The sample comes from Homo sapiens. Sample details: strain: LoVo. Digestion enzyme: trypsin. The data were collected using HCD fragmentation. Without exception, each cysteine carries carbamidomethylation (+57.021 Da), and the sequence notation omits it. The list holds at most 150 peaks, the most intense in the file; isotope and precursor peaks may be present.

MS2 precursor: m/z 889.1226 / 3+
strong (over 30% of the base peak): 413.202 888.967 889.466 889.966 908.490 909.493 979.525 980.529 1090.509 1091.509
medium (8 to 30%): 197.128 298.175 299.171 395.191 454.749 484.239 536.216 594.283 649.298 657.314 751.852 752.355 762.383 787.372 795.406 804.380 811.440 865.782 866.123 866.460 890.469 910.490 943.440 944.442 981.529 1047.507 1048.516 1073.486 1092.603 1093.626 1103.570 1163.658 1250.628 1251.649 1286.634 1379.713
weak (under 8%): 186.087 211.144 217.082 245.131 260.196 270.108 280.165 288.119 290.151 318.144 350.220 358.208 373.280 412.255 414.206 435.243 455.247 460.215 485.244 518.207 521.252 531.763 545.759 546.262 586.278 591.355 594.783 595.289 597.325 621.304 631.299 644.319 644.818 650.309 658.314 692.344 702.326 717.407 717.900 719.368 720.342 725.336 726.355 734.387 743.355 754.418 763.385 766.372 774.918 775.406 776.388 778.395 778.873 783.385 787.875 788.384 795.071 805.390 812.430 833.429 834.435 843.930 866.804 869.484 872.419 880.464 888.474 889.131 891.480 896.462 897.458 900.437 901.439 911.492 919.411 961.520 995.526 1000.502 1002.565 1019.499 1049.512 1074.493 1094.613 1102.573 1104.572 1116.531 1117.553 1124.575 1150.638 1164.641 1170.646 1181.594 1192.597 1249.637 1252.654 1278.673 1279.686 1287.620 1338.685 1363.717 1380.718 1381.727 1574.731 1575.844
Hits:
1. (carb)-KDPHGFFAFPVTDAIAPGYSMIIK, probability 0.99
Chemical formula: C126H185N29O33S
Theoretical neutral mass: 2664.3410 Da
Error: +1.9 ppm
Intensity explained: 56%
Source protein: Bromodomain-containing protein 9 (BRD9, Q9H8M2)
Protein positions: 155-178
Protein's organism: Homo sapiens
Neutral mass: 2664.346 Da
Stretches of unproven order: K1-H4, G5-F6, F7-A8, S20-M21, I23-K24
Assigned peaks:
908.490 → y8
979.525 → y9
1090.509 → b9
909.493 → y8 M+1
1091.509 → b9 M+1
413.202 → internal PVTD
980.529 → y9 M+1
649.298 → internal PGYSMI
1092.603 → y10
484.239 → internal PVTDA
910.490 → y8 M+2
943.440 → b8
751.852 → b13++
981.529 → y9 M+2
536.216 → internal PGYSM
454.749 → y8++
811.440 → y7
197.128 → internal PV
594.283 → b10++
752.355 → b13++ M+1
787.372 → b14++
1379.713 → y13
944.442 → b8 M+1
1073.486 → b9-NH3
1286.634 → b11
1163.658 → y11
298.175 → internal PVT
657.314 → internal PHGFFA
280.165 → internal PVT-H2O
288.119 → internal TDA
787.875 → b14++ M+1
217.082 → internal TD
1278.673 → y12
911.492 → y8 M+3
318.144 → internal PGY
1279.686 → y12 M+1
594.783 → b10++ M+1
586.278 → internal PHGFF
788.384 → b14++ M+2
455.247 → y8++ M+1
658.314 → internal PHGFFA M+1
485.244 → internal PVTDA M+1
754.418 → y6
1380.718 → y13 M+1
545.759 → b9++
414.206 → internal PVTD M+1
725.336 → b6
260.196 → y2
591.355 → y5
1074.493 → b9-NH3 M+1
1381.727 → y13 M+2
597.325 → internal PVTDAI
961.520 → y9-H2O
373.280 → y3
595.289 → b10++ M+2
270.108 → b2-NH3
1575.844 → y15
245.131 → internal MI
521.252 → b4
1181.594 → y22-NH3++
546.262 → b9++ M+1